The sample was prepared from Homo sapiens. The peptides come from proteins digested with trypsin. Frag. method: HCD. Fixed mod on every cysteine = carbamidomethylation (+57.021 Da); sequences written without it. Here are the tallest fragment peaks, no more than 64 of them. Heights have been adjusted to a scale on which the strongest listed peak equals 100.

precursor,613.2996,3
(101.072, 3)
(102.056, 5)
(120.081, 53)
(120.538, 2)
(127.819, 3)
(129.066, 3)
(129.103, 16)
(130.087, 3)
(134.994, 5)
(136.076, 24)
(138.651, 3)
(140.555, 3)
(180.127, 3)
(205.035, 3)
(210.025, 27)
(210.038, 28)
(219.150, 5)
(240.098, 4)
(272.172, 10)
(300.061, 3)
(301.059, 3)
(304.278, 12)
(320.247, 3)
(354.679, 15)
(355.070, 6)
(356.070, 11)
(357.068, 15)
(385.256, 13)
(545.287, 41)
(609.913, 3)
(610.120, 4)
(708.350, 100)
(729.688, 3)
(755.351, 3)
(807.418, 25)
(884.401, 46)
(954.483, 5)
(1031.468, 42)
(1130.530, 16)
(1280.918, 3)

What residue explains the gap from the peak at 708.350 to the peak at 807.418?
The spacing of 99.068 matches valine (V), whose residue mass is 99.068.

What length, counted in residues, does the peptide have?
It has 15 residues.

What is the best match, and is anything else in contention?
KPLEDDGEFVYCLPR [0.99]

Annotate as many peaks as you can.
- y5, 708.350
- immonium F, 120.081
- b8, 884.401
- b9, 1031.468
- y4, 545.287
- y6, 807.418
- immonium Y, 136.076
- b10, 1130.530
- y5 2+, 354.679
- y3, 385.256
- y2, 272.172
- y7, 954.483
- immonium E, 102.056
- b7, 755.351

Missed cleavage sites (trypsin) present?
The peptide contains none.